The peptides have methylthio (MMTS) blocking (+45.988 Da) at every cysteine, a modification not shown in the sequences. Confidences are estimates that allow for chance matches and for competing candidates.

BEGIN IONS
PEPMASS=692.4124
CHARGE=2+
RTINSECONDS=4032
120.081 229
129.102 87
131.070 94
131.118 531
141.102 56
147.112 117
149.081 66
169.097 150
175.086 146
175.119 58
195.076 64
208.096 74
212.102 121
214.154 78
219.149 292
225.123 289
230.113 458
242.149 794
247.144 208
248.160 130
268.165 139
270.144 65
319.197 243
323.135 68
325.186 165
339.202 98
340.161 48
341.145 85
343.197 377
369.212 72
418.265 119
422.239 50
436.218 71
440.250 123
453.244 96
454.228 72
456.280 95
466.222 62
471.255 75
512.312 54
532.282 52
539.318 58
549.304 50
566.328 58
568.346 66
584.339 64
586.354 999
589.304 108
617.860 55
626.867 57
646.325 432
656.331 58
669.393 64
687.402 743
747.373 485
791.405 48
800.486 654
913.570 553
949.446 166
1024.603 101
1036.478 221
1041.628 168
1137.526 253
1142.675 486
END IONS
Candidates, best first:
1. LQTQLITPAVATK - 0.99
Theoretical neutral mass: 1382.8133 Da
Mass error: -2.2 ppm
Bonds covered: 10 of 12
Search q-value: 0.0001
Order not fixed by the main ion series: L1-Q2, P8-A9
Labelled peaks:
ion	m/z
y1-H2O	129.10
internal PA-CO	141.10
y1	147.11
internal PA	169.10
internal QT-H2O	212.10
a2	214.15
b2-NH3	225.12
internal QT	230.11
b2	242.15
y2	248.16
internal PAV	268.17
internal TPA	270.14
y3	319.20
b3-H2O	325.19
internal PAVA	339.20
b3	343.20
internal TPAV	369.21
y4	418.27
internal PAVAT	440.25
b4-H2O	453.24
b4-NH3	454.23
internal TQLI	456.28
b4	471.26
y10-H2O^2+	512.31
b5-H2O	566.33
y6-H2O	568.35
b5	584.34
y6	586.35
y12-H2O^2+	626.87
y7-H2O	669.39
y7	687.40
y8	800.49
y9	913.57
y10-NH3	1024.60
y10	1041.63
y11	1142.68

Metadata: This sample is of Marchantia polymorpha origin. The protease here was trypsin. Fragmentation by HCD; spectra measured on Orbitrap Exploris 480.